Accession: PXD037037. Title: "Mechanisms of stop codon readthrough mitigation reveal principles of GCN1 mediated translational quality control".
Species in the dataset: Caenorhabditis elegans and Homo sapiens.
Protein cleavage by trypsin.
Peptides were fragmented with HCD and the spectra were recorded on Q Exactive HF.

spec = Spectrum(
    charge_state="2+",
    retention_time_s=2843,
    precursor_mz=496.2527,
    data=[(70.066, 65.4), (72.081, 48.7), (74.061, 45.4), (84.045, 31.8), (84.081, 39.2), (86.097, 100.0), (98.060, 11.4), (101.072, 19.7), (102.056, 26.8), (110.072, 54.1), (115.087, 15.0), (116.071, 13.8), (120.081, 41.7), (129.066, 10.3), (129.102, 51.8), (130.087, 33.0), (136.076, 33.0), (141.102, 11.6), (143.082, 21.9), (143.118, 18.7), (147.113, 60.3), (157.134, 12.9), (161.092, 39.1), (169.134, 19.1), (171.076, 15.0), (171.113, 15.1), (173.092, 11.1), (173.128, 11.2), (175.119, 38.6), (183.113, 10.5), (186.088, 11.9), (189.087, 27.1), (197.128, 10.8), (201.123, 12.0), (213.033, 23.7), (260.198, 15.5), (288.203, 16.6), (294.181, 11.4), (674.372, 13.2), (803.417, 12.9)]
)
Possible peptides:
* TSEDDALLK	confident, 99%
Modified residues: none | Elemental formula: C41H70N10O18 | Error: +3.9 ppm | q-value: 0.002 | From protein: Probable 3',5'-cyclic phosphodiesterase pde-2 (pde-2, P30645) | Taxon: Caenorhabditis elegans
Annotated peaks:
- a1+, 74.061
- immonium E-H2O, 84.045
- immonium K-NH3, 84.081
- immonium L/I, 86.097
- immonium E, 102.056
- y1-H2O+, 129.102
- y1-NH3+, 130.087
- y1+, 147.113
- a2+, 161.092
- b2-H2O+, 171.076
- b2+, 189.087
- y2+, 260.198
- y6+, 674.372
- y7+, 803.417